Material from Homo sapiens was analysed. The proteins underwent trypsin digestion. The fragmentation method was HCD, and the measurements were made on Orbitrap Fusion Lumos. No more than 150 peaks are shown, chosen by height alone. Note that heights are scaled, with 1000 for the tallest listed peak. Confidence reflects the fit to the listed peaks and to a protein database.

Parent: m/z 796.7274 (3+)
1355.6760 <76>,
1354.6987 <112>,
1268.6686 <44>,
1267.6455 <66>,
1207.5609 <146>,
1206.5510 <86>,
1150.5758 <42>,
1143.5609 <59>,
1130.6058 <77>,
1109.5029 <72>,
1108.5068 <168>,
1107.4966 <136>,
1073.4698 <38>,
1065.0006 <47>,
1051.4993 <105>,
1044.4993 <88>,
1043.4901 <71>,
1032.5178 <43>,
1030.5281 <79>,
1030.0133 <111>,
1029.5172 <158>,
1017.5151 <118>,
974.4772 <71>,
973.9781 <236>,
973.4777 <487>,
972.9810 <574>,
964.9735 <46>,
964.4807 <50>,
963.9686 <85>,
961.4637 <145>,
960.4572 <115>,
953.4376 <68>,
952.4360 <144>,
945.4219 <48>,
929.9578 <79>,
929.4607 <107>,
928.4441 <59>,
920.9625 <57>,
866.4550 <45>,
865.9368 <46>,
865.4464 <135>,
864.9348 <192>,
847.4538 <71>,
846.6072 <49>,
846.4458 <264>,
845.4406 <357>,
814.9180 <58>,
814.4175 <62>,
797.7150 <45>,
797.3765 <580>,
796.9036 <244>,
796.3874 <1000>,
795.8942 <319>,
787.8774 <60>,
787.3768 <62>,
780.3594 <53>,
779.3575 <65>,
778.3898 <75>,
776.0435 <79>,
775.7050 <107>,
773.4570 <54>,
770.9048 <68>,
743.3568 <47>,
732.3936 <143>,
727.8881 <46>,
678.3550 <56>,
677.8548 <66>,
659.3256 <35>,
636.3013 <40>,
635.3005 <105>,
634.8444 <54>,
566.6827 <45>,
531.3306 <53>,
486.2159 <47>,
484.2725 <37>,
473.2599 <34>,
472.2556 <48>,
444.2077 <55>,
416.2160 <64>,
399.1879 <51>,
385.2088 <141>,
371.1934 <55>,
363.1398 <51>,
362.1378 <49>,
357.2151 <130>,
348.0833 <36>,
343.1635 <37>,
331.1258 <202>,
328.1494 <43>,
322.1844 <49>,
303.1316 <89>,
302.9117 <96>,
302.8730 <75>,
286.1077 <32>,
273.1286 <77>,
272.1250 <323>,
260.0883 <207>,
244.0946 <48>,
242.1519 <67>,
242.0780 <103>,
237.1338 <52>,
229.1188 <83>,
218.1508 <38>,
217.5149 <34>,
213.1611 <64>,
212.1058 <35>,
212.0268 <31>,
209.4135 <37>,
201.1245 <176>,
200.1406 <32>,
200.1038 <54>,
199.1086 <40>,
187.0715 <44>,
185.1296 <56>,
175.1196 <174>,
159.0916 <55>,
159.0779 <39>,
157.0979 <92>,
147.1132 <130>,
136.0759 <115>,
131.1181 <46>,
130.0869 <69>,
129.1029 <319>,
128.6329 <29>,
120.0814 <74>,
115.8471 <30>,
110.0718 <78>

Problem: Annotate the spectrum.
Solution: 110.0718 [immonium H] | 175.1196 [y(1)] | 242.0780 [b(3)-H2O] | 260.0883 [b(3)] | 303.1316 [a(4)] | 331.1258 [b(4)] | 357.2151 [EKV internal] | 416.2160 [a(5)] | 444.2077 [b(5)] | 531.3306 [y(4)] | 677.8548 [y(11)^2] | 678.3550 [y(11)^2 M+1] | 770.9048 [y(13)^2] | 773.4570 [y(6)] | 814.4175 [y(14)^2] | 814.9180 [y(14)^2 M+1] | 864.9348 [y(15)^2] | 920.9625 [y(16)-NH3^2] | 929.4607 [y(16)^2] | 929.9578 [y(16)^2 M+1] | 963.9686 [y(17)-H2O^2] | 972.9810 [y(17)^2] | 973.4777 [y(17)^2 M+1] | 973.9781 [y(17)^2 M+2] | 974.4772 [y(17)^2 M+3] | 1017.5151 [y(8)] | 1029.5172 [y(18)^2] | 1030.0133 [y(18)^2 M+1] | 1130.6058 [y(9)] | 1267.6455 [y(10)] | 1354.6987 [y(11)]

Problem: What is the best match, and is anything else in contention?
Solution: GSDALSETSSVSHIEDLEKVER - 99%
Probably mixed in: GVDIVM[Oxidation]DPLGGSDTAK (2+), giving 147.1132 [y(1)] | 157.0979 [b(2)] | 218.1508 [y(2)] | 272.1250 [b(3)] | 385.2088 [b(4)] | 635.3005 [y(7)] | 845.4406 [y(9)] | 1107.4966 [y(11)]